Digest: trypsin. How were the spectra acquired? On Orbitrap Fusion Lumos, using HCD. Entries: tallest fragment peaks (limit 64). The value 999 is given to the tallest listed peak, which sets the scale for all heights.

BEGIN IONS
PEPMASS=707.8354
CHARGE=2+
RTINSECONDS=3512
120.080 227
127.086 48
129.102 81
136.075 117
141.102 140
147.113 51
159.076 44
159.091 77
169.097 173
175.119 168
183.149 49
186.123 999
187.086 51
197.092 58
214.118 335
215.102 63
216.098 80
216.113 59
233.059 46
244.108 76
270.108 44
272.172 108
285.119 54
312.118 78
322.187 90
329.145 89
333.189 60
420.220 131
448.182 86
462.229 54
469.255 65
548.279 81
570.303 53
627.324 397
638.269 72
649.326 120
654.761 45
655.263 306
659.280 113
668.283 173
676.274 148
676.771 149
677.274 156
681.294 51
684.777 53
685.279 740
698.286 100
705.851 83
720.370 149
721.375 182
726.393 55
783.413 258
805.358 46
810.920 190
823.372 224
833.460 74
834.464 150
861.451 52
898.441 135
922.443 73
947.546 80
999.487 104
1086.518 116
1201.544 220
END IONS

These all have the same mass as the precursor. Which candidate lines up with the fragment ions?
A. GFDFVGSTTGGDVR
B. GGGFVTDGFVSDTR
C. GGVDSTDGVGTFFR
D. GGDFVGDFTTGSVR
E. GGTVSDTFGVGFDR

C; GGVDSTDGVGTFFR. b and y ions matched: 2 for A, 1 for B, 13 for C, 1 for D and 3 for E.

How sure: 99%
Fragment matches: 120.08: immonium F; 175.12: y1; 186.12: a3; 214.12: b3; 322.19: y2; 329.15: b4; 469.26: y3; 570.30: y4; 627.32: y5; 726.39: y6; 783.41: y7; 898.44: y8; 999.49: y9; 1086.52: y10; 1201.54: y11